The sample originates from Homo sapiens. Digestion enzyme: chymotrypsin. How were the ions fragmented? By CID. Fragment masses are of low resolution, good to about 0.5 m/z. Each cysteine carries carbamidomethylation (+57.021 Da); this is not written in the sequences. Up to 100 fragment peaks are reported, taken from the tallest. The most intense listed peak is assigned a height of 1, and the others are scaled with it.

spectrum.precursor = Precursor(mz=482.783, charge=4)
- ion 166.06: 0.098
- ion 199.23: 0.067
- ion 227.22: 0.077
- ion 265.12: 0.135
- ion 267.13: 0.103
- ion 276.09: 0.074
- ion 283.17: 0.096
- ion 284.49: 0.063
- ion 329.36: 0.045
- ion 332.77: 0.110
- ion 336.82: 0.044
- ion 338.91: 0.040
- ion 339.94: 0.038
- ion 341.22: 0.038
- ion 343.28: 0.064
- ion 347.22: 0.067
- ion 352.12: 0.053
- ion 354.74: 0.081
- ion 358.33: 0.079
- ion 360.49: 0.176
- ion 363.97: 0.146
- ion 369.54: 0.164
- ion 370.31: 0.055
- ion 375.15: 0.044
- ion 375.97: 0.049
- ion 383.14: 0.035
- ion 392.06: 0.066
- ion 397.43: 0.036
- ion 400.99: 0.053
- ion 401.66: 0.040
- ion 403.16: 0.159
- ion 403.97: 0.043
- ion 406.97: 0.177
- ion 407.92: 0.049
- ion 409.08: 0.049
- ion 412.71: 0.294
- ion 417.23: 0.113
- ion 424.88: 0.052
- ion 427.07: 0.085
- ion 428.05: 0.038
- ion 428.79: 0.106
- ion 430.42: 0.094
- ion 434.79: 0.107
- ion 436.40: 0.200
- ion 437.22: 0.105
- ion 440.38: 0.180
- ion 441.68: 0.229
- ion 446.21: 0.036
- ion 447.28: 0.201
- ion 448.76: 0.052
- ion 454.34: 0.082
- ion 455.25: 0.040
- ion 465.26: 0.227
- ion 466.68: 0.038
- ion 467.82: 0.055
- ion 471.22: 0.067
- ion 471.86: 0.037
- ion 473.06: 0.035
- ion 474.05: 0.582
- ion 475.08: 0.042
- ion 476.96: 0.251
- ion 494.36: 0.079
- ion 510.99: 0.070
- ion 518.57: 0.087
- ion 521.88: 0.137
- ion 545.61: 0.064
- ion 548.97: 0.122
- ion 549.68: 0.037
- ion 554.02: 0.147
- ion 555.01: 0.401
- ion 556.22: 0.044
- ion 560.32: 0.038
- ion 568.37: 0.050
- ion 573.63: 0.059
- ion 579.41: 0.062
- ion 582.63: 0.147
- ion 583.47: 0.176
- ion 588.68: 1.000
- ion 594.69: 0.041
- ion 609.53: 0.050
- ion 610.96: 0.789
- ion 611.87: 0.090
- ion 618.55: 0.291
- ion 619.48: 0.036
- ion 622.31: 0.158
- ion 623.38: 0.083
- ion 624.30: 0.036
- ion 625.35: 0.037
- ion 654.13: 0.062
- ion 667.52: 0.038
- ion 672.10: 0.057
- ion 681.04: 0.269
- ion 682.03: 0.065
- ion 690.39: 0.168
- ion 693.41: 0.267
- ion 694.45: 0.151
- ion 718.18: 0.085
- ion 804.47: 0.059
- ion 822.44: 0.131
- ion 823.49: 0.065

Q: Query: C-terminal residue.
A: F, phenylalanine.

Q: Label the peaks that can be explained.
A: 166.06 [y1], 267.13 [y2], 494.36 [y4], 622.31 [y5], 693.41 [y6], 822.44 [y7], 447.28 [y8^2+], 681.04 [y12^2+], 440.38 [b4], 518.57 [b9^2+], 554.02 [b10^2+], 618.55 [b11^2+], 718.18 [b13^2+], 555.01 [b15^3+], 588.68 [b16^3+], 454.34 [b8^2+ or y12^3+], 623.38 [y5 M+1], 694.45 [y6 M+1], 823.49 [y7 M+1]

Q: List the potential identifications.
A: RVIAKPKNQAEAQKVTF
P(correct): 99%

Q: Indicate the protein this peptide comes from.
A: Nectin-2 (NECTIN2, Q92692), residues 157 to 173.

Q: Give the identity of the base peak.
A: The annotation at m/z 588.68 is b16^3+, which stands for the first 16 residues (RVIAKPKNQAEAQKVT), charge 3+.

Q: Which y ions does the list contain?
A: y1, y2, y4, y5, y6, y7, y8 and y12.